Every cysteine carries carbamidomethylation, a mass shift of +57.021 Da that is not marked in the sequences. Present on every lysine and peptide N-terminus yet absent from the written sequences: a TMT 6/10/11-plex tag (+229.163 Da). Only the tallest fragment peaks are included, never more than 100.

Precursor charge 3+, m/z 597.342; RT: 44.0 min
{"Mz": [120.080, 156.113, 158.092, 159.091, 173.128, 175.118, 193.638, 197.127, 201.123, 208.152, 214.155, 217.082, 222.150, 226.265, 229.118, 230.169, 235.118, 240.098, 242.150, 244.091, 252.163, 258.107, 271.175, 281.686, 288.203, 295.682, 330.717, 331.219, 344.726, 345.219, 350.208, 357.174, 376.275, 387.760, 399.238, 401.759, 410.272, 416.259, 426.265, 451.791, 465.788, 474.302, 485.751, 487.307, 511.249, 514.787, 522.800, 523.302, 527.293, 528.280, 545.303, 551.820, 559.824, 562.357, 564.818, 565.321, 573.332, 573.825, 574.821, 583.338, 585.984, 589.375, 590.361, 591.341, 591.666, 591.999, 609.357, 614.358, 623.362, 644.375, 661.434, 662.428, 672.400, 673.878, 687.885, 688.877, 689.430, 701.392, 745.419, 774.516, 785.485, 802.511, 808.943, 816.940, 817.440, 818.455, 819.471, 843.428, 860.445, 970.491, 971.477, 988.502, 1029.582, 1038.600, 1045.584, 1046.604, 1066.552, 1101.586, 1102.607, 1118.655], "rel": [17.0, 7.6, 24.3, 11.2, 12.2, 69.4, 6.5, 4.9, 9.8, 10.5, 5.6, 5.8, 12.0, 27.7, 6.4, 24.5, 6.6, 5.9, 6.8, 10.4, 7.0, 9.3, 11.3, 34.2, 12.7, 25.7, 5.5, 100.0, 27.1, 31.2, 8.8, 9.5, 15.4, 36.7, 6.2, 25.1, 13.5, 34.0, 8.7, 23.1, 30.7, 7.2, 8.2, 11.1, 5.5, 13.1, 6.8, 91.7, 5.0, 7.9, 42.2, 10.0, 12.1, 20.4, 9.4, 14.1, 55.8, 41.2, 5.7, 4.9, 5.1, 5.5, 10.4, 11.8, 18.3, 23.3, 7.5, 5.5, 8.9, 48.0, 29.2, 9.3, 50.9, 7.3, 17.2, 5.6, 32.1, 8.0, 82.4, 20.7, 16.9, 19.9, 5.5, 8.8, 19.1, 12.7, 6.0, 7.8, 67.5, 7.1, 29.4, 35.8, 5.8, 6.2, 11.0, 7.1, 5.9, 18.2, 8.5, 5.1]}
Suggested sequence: RGFVLQDTVEQLR
Confidence: very strong, 99%
Chemical formula: C76[13C]4H133N22[15N]O23
Calculated mass: 1789.0049 Da
Bonds covered: 12 of 12
From protein: Methionine--tRNA ligase, cytoplasmic (MARS1, P56192)
Taxon: Homo sapiens
Measured neutral mass: 1789.004 Da
Residues the ladder does not order: none
Labelled peaks:
m/z 120.080: imm. F
m/z 158.092: y(1)-NH3
m/z 173.128: TV-CO internal
m/z 175.118: y(1)
m/z 193.638: b(1)++
m/z 201.123: TV internal
m/z 214.155: LQ-CO internal
m/z 217.082: DT internal
m/z 222.150: b(2)++
m/z 229.118: VE internal
m/z 230.169: intact tag
m/z 240.098: EQ-H2O internal
m/z 242.150: LQ internal
m/z 244.091: QD internal
m/z 258.107: EQ internal
m/z 271.175: y(2)-NH3
m/z 288.203: y(2)
m/z 295.682: b(3)++
m/z 345.219: b(4)++
m/z 357.174: LQD internal
m/z 399.238: y(3)-NH3
m/z 401.759: b(5)++
m/z 416.259: y(3)
m/z 426.265: b(2)-NH3
m/z 465.788: b(6)++
m/z 485.751: y(8)-H2O++
m/z 514.787: b(7)-NH3++
m/z 523.302: b(7)++
m/z 527.293: y(4)-H2O
m/z 528.280: y(4)-NH3
m/z 545.303: y(4)
m/z 564.818: b(8)-H2O++
m/z 573.332: b(3)-NH3
m/z 573.825: b(8)++
m/z 590.361: b(3)
m/z 591.341: precursor-H2O+++
m/z 591.666: precursor-NH3+++
m/z 591.999: precursor-NH3+++ 13C
m/z 614.358: b(9)-H2O++
m/z 623.362: b(9)++
m/z 644.375: y(5)
m/z 661.434: a(4)
m/z 672.400: b(4)-NH3
m/z 687.885: b(10)++
m/z 689.430: b(4)
m/z 745.419: y(6)
m/z 774.516: a(5)
m/z 785.485: b(5)-NH3
m/z 802.511: b(5)
m/z 843.428: y(7)-NH3
m/z 860.445: y(7)
m/z 970.491: y(8)-H2O
m/z 971.477: y(8)-NH3
m/z 988.502: y(8)
m/z 1045.584: b(7)
m/z 1101.586: y(9)

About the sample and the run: Organism: Homo sapiens. Recorded for this sample: strain: SaOS-2; material: osteosarcoma cells; tmt mix: MST4 overexpression and empty vector control, three replicates each. Proteins were cut into peptides with trypsin. Run on Orbitrap Fusion, fragmented with HCD.